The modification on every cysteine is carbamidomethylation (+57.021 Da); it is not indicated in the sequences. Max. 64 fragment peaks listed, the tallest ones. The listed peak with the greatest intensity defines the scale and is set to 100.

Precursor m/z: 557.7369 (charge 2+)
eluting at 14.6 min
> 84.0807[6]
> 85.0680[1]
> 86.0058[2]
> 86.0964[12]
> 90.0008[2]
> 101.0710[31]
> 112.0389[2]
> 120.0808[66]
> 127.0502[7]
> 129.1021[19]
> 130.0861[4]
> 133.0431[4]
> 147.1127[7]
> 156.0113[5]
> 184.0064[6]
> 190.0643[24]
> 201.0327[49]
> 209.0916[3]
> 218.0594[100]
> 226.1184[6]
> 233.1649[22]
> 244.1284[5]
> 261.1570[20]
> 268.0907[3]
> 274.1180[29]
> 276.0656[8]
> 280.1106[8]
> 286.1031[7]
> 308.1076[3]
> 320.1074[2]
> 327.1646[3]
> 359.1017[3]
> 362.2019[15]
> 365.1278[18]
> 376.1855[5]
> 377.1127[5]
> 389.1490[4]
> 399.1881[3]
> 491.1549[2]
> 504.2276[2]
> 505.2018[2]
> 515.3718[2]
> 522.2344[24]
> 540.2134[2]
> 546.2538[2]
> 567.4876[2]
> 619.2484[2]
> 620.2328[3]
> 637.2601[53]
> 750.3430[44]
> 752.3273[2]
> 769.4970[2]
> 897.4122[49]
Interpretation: GCFIDCTNK
Match confidence: high, 99%
Mods: only the fixed ones
Precursor error: +0.8 ppm
Backbone bonds with an ion: 7 of 8
Neutral mass: 1113.459 Da
Order not shown by the fragments: G1-C2
Interpreted peaks: 84.0807 is Imm-K-17; 86.0964 is Imm-L/I; 120.0808 is Imm-F; 129.1021 is y1-18; 130.0861 is y1-17; 133.0431 is Imm-C(cam); 147.1127 is y1; 190.0643 is a2; 218.0594 is b2; 244.1284 is y2-17; 261.1570 is y2; 276.0656 is internal DC; 280.1106 is internal CF-28; 308.1076 is internal CF; 359.1017 is internal DCT-18; 362.2019 is y3; 365.1278 is b3; 376.1855 is internal FID; 377.1127 is internal DCT; 389.1490 is internal IDC; 491.1549 is internal DCTN; 504.2276 is y4-18; 505.2018 is y4-17; 522.2344 is y4; 619.2484 is y5-18; 620.2328 is y5-17; 637.2601 is y5; 750.3430 is y6; 897.4122 is y7

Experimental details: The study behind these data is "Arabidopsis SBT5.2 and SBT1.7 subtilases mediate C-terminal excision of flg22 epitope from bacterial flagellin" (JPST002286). Enzyme: trypsin. The spectra come from Q Exactive, and fragmentation was by HCD.